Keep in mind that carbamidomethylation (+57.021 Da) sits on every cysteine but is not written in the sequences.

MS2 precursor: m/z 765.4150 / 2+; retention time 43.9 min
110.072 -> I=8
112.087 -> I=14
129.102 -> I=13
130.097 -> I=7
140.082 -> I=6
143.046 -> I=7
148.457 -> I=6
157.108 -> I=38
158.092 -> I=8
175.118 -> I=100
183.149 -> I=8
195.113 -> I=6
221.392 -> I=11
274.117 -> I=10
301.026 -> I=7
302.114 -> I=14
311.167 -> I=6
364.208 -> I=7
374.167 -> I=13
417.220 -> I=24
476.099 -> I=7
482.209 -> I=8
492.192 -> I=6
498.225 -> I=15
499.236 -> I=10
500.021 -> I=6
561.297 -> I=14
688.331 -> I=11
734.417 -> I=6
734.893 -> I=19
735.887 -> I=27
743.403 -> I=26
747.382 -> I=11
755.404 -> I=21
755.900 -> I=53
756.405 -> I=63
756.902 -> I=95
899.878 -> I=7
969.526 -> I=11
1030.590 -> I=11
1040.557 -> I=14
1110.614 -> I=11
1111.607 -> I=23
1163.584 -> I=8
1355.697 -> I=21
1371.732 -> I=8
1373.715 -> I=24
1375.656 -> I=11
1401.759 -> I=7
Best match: RPISTATIEAVTDR (prob. 0.90)
Modifications: none | Elemental formula: C64H112N20O23 | Precursor error: -3.6 ppm | Bonds covered: 6 of 13 | Taxon: Nitrospira moscoviensis | Order taken from the database: P2-I3, S4-T7, I8-E9, V11-D13
Annotated peaks:
y1	175.118
y5	561.297
y11	1163.584
y13	1373.715
b7++	364.208
b9	969.526
b10	1040.557
b13	1355.697
y1-H2O	157.108
y1-NH3	158.092
y3-NH3	374.167
precursor-H2O++	756.405
precursor-NH3++	756.902
immonium R-NH3	112.087

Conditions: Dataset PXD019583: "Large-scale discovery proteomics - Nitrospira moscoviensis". The sample was taken from Nitrospira moscoviensis. The sample: run type: fraction series; strain: M-1; genome: NZ_CP011801.1; material: cells; medium: NOB mineral salts medium with nitrite; setting: membrane bioreactor, steady state; extract: soluble protein fraction, high pH reversed-phase fractionated; fraction: high pH fraction 3. The proteins were cleaved with trypsin. Analysis was carried out on Q Exactive.